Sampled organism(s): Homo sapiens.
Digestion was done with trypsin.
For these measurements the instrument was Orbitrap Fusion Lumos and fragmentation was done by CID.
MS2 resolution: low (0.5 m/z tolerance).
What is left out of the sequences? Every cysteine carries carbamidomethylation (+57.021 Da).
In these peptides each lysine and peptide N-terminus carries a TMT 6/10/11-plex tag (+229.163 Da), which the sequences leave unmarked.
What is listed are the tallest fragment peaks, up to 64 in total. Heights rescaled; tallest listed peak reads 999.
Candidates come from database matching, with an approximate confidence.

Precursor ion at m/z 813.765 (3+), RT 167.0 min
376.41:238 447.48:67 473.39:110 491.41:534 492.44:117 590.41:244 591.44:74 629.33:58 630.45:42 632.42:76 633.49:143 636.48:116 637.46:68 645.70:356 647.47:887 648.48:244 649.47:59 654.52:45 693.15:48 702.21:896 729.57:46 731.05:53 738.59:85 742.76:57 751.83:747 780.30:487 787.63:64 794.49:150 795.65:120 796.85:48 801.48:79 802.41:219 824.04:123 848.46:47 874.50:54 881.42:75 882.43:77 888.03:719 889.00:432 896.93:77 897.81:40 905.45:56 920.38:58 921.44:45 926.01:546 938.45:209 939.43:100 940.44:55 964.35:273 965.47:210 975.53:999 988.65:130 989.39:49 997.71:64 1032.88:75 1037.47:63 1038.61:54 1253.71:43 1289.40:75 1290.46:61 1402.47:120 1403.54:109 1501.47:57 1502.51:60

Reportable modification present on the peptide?
None to report.

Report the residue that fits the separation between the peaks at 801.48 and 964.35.
The gap equals 162.87 and corresponds to tyrosine (Y), which has a residue mass of 163.06.

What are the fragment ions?
376.41,y1 +K
491.41,y2 +D
590.41,y3 +V
647.47,y4 +G
794.49,y5 +F
881.42,y6 +S
938.45,y7 +G
1037.47,y8 +V
632.42,y10 2+ +LI
738.59,y12 2+ +PD
848.46,y14 2+ +GY
905.45,y15 2+ +N
801.48,b6
964.35,b7 +Y
645.70,b10 2+ +PDL
702.21,b11 2+ +I
751.83,b12 2+ +V
780.30,b13 2+ +G
473.39,y2-H2O
629.33,y4-H2O
729.57,y12-H2O 2+
636.48,b10-H2O 2+
888.03,b15-H2O 2+
492.44,y2 isotope
591.44,y3 isotope
648.48,y4 isotope
939.43,y7 isotope
965.47,b7 isotope

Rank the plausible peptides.
DLDGNGYPDLIVGSFGVDK
Posterior probability: 0.99

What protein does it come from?
Integrin alpha-5 (ITGA5, P08648), residues 465 to 483.

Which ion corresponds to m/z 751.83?
m/z 751.83 corresponds to b12 2+, i.e. the first 12 residues (DLDGNGYPDLIV), charge 2+.

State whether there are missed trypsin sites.
Missed sites: 0.